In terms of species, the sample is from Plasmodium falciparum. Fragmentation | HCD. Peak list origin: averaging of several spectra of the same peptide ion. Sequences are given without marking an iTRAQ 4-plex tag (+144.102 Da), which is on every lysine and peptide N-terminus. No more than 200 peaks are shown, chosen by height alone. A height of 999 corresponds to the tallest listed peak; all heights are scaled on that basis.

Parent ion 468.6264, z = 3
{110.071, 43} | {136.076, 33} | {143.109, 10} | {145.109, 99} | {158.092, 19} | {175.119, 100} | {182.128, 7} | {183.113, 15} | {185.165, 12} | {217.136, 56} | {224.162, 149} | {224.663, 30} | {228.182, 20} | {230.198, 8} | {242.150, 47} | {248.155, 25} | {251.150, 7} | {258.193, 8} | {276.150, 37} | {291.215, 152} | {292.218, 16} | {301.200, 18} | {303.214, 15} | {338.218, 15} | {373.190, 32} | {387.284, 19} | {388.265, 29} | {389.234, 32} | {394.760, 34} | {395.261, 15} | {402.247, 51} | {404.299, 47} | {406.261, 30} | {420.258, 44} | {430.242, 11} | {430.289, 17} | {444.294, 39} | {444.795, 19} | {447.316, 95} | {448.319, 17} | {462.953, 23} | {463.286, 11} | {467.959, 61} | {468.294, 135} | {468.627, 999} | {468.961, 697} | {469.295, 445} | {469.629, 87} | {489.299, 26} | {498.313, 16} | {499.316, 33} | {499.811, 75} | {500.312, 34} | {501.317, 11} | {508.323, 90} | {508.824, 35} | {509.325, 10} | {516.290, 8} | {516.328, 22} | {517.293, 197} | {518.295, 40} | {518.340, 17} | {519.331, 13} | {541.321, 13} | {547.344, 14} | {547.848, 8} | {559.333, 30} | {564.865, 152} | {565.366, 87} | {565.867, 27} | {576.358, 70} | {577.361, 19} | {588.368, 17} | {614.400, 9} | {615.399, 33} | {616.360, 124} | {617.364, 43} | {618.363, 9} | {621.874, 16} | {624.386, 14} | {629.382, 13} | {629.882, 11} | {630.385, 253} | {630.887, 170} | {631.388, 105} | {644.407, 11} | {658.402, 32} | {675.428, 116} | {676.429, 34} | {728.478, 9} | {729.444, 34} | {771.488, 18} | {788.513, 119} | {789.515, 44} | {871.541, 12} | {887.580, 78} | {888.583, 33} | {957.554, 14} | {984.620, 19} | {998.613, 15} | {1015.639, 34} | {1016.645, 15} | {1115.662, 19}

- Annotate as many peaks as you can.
  175.12 [y1 +R], 447.32 [y2 +K], 224.16 [y2++], 576.36 [y3 +E], 675.43 [y4 +V], 338.22 [y4++], 788.51 [y5 +L], 394.76 [y5++], 887.58 [y6 +V], 444.29 [y6++], 1015.64 [y7 +Q], 508.32 [y7++], 564.87 [y8++ +L], 276.15 [b1 +M], 389.23 [b2 +L], 517.29 [b3 +Q], 616.36 [b4 +V], 729.44 [b5 +L], 957.55 [b7 +VE], 158.09 [y1-NH3], 430.29 [y2-NH3], 559.33 [y3-NH3], 658.40 [y4-NH3], 771.49 [y5-NH3], 998.61 [y7-NH3], 499.32 [y7-H2O++], 499.81 [y7-NH3++], 248.16 [a1], 489.30 [a3], 588.37 [a4], 462.95 [prec-NH3+++], 468.63 [prec+++], 242.15 [int. LQ], 402.25 [int. EK], 501.32 [int. VEK], 614.40 [int. LVEK], 145.11 [intact tag], 224.66 [y2++ 13C], 395.26 [y5++ 13C], 444.80 [y6++ 13C], 448.32 [y2 13C], 463.29 [prec-NH3+++ 13C], 468.96 [prec+++ 13C], 469.30 [prec+++ 13C2], 469.63 [prec+++ 13C3], 500.31 [y7-NH3++ 13C], 508.82 [y7++ 13C], 509.33 [y7++ 13C2], 518.30 [b3 13C], 565.37 [y8++ 13C], 565.87 [y8++ 13C2], 577.36 [y3 13C], 617.36 [b4 13C], 618.36 [b4 13C2], 676.43 [y4 13C], 789.52 [y5 13C], 888.58 [y6 13C], 1016.65 [y7 13C]

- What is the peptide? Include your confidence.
  MLQVLVEKR
Probability: 0.99
Alternative assignments: none found

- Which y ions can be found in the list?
  y1, y2, y3, y4, y5, y6, y7 and y8.

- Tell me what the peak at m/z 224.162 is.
  The peak at m/z 224.162 comes from y2++, that is, the last 2 residues (KR), charge 2+.

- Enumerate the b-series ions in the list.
  b1, b2, b3, b4, b5 and b7.